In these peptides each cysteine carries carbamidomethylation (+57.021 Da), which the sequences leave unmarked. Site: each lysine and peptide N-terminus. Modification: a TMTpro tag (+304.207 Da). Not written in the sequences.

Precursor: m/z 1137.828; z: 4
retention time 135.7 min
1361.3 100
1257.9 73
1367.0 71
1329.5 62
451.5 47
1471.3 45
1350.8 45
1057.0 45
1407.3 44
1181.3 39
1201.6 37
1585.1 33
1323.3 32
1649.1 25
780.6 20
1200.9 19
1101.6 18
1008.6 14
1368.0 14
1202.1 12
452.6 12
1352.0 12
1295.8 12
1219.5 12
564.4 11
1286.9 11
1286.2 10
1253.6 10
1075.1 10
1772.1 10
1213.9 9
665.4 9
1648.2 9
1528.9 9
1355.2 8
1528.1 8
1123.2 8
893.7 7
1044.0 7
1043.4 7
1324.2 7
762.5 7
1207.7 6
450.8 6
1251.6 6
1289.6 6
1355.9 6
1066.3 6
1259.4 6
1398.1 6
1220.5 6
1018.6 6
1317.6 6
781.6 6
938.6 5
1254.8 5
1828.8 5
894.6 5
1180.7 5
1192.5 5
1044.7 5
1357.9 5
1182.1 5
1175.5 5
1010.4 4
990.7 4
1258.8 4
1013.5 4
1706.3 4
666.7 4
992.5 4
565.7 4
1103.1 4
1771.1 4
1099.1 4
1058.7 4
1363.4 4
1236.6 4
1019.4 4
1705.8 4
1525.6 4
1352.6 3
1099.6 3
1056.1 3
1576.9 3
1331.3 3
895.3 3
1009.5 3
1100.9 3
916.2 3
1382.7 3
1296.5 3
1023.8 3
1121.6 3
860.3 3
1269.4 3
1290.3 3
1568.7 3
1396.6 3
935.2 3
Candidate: MVDEDQDEEEEKDSILGQLQNLQNMDLDTIK
Confidence: 99%
Competing matches: n/a
Molecular formula: C173[13C]21H318N42[15N]6O71S2
Backbone bonds with an ion: 11 of 30
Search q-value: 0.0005
Protein match: Complexin-4 (Cplx4, Q80WM3)
Location: 109-139
Protein's organism: Mus musculus
Order not fixed by the main ion series: M1-I15, Q18-N21, L22-Q23, N24-M25
Ions assigned:
451.5 → y1
452.6 → y1 iso1
564.4 → y2
665.4 → y3
780.6 → y4
781.6 → y4 iso1
893.7 → y5
990.7 → y6-H2O
1008.6 → y6
1009.5 → y6 iso1
1075.1 → y16++
1121.6 → y7-H2O
1201.6 → b15++
1253.6 → y8
1254.8 → y8 iso1
1257.9 → b16++
1286.2 → b17++
1528.1 → b21++
1648.2 → b23++
1771.1 → b25++

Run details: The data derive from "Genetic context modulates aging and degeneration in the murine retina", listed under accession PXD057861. The origin of the sample is Mus musculus. Recorded for this sample: material: retina; mixed conditions: nine mouse strains at 4, 12 and 18 months, both sexes, plus pooled carrier channel. The proteins had been digested by trypsin. The peptide ions were fragmented by CID; the mass spectrometer was Orbitrap Eclipse. Fragment m/z values are accurate only to about 0.5.